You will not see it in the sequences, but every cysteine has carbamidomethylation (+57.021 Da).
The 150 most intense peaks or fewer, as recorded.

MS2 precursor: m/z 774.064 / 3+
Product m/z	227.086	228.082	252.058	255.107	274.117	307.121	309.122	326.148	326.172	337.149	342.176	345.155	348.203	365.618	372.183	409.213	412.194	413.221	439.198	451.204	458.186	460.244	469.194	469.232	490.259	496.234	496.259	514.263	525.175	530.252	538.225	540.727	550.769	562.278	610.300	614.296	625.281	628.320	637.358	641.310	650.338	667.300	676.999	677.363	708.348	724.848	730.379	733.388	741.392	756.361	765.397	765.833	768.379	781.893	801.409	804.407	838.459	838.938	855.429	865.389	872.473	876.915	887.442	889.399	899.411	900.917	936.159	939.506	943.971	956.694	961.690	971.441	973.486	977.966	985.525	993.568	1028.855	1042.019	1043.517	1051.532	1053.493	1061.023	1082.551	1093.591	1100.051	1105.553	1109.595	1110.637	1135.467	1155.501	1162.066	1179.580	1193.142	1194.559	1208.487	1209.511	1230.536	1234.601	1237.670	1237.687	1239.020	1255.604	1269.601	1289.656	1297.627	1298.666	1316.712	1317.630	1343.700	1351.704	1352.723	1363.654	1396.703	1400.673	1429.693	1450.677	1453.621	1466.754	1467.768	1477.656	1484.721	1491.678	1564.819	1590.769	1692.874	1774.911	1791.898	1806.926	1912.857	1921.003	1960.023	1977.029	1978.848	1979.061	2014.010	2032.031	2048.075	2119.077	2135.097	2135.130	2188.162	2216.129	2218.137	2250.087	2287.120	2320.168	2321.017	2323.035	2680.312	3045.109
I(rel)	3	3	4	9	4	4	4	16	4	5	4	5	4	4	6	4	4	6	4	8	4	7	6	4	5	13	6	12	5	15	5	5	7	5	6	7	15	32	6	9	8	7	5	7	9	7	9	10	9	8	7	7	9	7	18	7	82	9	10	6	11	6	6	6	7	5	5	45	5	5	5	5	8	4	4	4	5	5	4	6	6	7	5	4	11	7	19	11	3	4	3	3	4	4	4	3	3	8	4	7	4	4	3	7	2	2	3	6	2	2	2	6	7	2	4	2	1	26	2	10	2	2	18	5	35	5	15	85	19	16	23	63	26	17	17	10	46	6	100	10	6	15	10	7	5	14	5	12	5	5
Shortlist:
1) NASAGLNQVNNQGLTPLHLACK (high)
PTMs: only the fixed ones | Calculated mass: 2319.1754 Da | Share of listed intensity explained: 47% | Protein match: 85/88 kDa calcium-independent phospholipase A2 (Pla2g6, P97819) | Position in protein: 208-229 | Organism: Mus musculus | Observed mass: 2319.170 Da | Order not fixed by the main ion series: N1-A2, G5-L6, N7-Q8, G13-L14, H18-A20, C21-K22
Matched peaks: 2135.097 -> y20 | 1806.926 -> y16 | 838.459 -> y7 | 1977.029 -> y18 | 2048.075 -> y19 | 939.506 -> y8 | 1692.874 -> b17 | 628.320 -> y5 | 1960.023 -> y18-NH3 | 1109.595 -> y10 | 1564.819 -> y14 | 2014.010 -> b20 | 326.148 -> b4-H2O | 2320.168 -> p | 514.263 -> b6 | 855.429 -> b9 | 733.388 -> y13^2+ | 255.107 -> b3-H2O | 741.392 -> y6 | 768.379 -> p-NH3^3+ | 756.361 -> b8 | 1237.687 -> y11 | 610.300 -> b7-H2O | 496.259 -> b6-H2O | 1363.654 -> b14-H2O | 2188.162 -> y21-H2O | 342.176 -> int(NQV) | 1194.559 -> b12-NH3 | 348.203 -> int(PLH) | 1351.704 -> y12

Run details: Origin (species): Mus musculus. Experimental condition: material: sperm from caudal epididymis; time: 8 weeks old; multiplexed genotypes: Tmem232 knockout and wild type. The proteins had been digested by trypsin. MS used: timsTOF Pro. Note that fragments of known charge are reported as if singly charged.